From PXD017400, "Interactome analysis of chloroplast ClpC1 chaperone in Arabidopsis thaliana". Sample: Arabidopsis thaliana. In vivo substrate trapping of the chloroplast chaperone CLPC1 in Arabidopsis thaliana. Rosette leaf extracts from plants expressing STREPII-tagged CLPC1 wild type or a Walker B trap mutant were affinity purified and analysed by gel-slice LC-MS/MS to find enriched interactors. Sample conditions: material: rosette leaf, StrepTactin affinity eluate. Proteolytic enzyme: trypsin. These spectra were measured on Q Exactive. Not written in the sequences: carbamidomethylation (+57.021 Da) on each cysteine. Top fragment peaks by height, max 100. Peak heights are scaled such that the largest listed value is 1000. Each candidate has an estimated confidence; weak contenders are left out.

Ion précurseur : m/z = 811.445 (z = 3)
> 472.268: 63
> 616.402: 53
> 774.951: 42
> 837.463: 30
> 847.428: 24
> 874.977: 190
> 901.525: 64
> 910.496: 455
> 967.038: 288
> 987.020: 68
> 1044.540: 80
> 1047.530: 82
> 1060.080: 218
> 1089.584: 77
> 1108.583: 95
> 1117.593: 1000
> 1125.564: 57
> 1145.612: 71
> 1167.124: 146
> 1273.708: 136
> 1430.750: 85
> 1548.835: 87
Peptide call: VVDWLAAEFKKDEGIDLLKDK, secure
Modified residues: none; Share of listed intensity explained: 80%; Backbone bonds with an ion: 10 of 20; Measured neutral mass: 2431.313 Da
Fragment ions: 1117.59 = y19(2+), 910.50 = y16(2+), 967.04 = y17(2+), 1060.08 = y18(2+), 874.98 = y15(2+), 1167.12 = y20(2+), 1273.71 = y11, 1108.58 = y19-H2O(2+), 1145.61 = y10, 901.53 = y8, 616.40 = y5